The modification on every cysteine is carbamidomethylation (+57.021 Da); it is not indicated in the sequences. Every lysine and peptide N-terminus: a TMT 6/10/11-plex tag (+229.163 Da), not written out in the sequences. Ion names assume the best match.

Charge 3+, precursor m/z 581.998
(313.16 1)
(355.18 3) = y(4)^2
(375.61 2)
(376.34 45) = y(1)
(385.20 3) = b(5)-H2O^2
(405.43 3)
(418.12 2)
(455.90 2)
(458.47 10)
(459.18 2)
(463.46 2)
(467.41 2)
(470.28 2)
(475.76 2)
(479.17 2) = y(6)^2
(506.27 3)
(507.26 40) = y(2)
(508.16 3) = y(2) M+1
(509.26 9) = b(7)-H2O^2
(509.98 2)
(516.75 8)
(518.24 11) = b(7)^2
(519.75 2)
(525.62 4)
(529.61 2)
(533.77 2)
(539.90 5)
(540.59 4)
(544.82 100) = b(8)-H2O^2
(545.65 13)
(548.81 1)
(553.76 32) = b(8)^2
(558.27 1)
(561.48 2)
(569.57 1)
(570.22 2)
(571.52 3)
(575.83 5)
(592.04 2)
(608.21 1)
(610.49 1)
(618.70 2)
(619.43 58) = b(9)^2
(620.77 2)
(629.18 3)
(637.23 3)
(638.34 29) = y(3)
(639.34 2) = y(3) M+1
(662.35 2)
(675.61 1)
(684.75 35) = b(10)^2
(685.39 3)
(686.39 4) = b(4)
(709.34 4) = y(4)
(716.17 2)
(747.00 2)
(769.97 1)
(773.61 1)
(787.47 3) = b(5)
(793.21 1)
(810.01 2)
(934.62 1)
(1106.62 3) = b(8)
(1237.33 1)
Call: TEIITFTAMMK
Confidence: 99%
Modifications: only the fixed ones
Share of listed intensity explained: 76%
Measured neutral mass: 1742.972 Da
Residues the ladder does not order: T1-I4, F6-T7

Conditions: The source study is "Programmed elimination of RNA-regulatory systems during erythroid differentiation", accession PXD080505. The study's record names Homo sapiens and Mus musculus. Sample details: material: sorted blood reticulocytes; method: TMT multiplexed, SPS-MS3 with FAIMS; fraction: BPRP fraction 08. Cleaved with trypsin. Ions fragmented via CID. Fragment masses are of low resolution, good to about 0.5 m/z.